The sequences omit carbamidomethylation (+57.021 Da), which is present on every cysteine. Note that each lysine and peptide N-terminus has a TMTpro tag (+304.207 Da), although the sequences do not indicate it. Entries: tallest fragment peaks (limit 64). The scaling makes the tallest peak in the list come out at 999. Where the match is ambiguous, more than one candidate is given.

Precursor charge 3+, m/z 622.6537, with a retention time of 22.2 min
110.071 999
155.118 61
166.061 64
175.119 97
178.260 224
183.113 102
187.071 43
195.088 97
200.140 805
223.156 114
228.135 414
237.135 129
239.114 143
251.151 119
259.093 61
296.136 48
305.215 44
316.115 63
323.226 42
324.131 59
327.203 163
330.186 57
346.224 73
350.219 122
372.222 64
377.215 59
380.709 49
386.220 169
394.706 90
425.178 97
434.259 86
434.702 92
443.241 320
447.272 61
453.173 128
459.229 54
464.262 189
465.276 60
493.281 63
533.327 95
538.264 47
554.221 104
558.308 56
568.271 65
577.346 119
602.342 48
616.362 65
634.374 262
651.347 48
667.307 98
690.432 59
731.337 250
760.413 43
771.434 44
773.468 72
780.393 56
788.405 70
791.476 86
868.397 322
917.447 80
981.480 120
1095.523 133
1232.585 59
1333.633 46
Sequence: EVTHNIHYETYR
Confidence: very high, 99%
Modified residues: only the fixed ones; Chemical formula: C77[13C]7H125N21[15N]2O25; Theoretical neutral mass: 1864.9393 Da; Error: +0.0 ppm; Protein: Neuronal-specific septin-3 (Septin3, Q9Z1S5); Position in protein: 314-325
Ions assigned:
immonium H	110.071
y1	175.119
int NI-CO	200.140
int IH-CO	223.156
int NI	228.135
int TH	239.114
int IH	251.151
tag ion	305.215
b4-H2O++	377.215
b4++	386.220
b1	434.259
y6++	434.702
b5++	443.241
b2	533.327
y4	568.271
b3-H2O	616.362
b3	634.374
y5	731.337
b4	771.434
y6	868.397
y7	981.480
y8	1095.523
y9	1232.585
y10	1333.633

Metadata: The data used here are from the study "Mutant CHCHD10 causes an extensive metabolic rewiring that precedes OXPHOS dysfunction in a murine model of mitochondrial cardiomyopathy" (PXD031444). Sample organism: Mus musculus. The sample: material: heart. Digestion: trypsin. The fragmentation method was HCD, and the measurements were made on Orbitrap Fusion Lumos.